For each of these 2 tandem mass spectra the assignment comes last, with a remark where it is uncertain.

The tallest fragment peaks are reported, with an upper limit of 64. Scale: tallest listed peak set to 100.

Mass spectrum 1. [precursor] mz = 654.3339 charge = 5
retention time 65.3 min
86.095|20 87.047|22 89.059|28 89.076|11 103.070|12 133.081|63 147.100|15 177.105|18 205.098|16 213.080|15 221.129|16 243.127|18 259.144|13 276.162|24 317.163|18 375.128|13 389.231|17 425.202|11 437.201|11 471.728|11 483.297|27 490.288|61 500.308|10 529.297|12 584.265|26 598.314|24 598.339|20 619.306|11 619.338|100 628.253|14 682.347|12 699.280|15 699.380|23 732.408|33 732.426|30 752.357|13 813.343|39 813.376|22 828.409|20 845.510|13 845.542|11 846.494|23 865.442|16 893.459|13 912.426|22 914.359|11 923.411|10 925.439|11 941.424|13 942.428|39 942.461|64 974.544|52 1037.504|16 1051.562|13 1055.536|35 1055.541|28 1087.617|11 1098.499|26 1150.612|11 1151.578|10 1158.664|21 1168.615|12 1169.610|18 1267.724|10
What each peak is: 86.095 -> L/I immonium, 259.144 -> y2-NH3, 276.162 -> y2, 471.728 -> b8^2, 483.297 -> b4, 490.288 -> y4, 598.339 -> b5, 619.338 -> y5, 628.253 -> PDTGEQ internal, 682.347 -> b6-NH3, 699.380 -> b6, 732.426 -> y6, 828.409 -> b7, 845.510 -> y7, 893.459 -> y16^2, 925.439 -> b8-NH3, 942.461 -> b8, 974.544 -> y8, 1055.536 -> b19^2, 1055.541 -> b9, 1087.617 -> y9, 1150.612 -> b10-H2O, 1151.578 -> b10-NH3, 1158.664 -> y10, 1168.615 -> b10, 1267.724 -> b11
Possible peptides:
- (+57.02)-RLGVDTENLLVSQPDTGEQALEILETITR, 65%

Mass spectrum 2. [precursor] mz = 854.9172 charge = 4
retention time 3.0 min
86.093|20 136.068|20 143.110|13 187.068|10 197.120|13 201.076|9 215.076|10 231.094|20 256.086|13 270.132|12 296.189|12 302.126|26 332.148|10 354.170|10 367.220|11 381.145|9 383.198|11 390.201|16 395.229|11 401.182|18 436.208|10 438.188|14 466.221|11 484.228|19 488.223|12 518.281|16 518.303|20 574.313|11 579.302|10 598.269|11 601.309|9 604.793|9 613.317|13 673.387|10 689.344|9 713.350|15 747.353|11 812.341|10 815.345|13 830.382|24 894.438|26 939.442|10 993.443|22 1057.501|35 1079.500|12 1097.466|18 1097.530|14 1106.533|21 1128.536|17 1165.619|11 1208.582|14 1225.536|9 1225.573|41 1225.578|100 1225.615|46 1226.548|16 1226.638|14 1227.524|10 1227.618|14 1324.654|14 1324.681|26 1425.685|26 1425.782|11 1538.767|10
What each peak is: 488.223 -> b8-H2O^2, 518.303 -> y4, 604.793 -> y10-NH3^2, 613.317 -> y16^3, 713.350 -> y12^2, 830.382 -> b7, 894.438 -> y7, 993.443 -> b8, 1057.501 -> y8, 1106.533 -> b9, 1128.536 -> y9, 1208.582 -> y10-NH3, 1225.578 -> y10, 1324.654 -> y11, 1425.685 -> y12, 1538.767 -> y13
Possible peptides:
- (+57.02)-LKEDAESYLGESVTEAVITVPAYFNDSQRK, 20%
- LKEDAE(+57.02)SYLGESVTEAVITVPAYFNDSQRK, 5%
- LKE(+57.02)DAESYLGESVTEAVITVPAYFNDSQRK, 5%
Positional isomers that this scan does not fully resolve.

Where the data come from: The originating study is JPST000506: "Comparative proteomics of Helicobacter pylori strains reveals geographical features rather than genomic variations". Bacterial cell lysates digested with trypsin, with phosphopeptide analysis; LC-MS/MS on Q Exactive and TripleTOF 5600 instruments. The sample: organism: Helicobacter pylori. Digestion was done with trypsin.